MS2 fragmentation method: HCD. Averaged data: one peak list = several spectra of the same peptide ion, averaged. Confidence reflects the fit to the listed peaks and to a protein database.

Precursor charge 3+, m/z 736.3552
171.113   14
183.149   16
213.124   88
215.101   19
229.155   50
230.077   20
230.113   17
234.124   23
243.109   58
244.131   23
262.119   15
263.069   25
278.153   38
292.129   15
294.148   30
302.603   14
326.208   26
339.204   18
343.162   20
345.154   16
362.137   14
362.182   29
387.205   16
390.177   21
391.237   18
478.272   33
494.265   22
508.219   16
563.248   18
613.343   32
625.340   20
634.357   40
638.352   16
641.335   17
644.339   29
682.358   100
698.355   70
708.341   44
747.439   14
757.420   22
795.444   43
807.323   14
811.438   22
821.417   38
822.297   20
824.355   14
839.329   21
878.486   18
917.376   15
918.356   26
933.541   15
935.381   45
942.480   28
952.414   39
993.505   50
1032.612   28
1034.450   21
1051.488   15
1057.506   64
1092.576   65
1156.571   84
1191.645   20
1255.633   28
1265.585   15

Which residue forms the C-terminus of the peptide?
Residue: lysine (K).

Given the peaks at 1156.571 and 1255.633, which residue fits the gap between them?
Gap: 99.062 | Match: valine (V) | Residue mass: 99.068

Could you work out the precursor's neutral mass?
Applying (m/z − 1.00728) × 3 yields 2206.044 Da.

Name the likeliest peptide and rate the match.
- GANFGYDNLVVDM[Oxidation]LGFSIMK [strong, 95%]

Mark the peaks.
* 243.109 = b3
* 278.153 = y2
* 292.129 = internal GFS
* 343.162 = internal DNL
* 362.137 = internal VDM[Oxidation]
* 362.182 = a4
* 390.177 = b4
* 391.237 = y3
* 478.272 = y4
* 625.340 = y5
* 682.358 = y6
* 795.444 = y7
* 822.297 = b8-NH3
* 839.329 = b8
* 878.486 = y8-CH4SO
* 935.381 = b9-NH3
* 942.480 = y8
* 952.414 = b9
* 993.505 = y9-CH4SO
* 1034.450 = b10-NH3
* 1051.488 = b10
* 1057.506 = y9
* 1092.576 = y10-CH4SO
* 1156.571 = y10
* 1191.645 = y11-CH4SO
* 1255.633 = y11
* 1265.585 = b12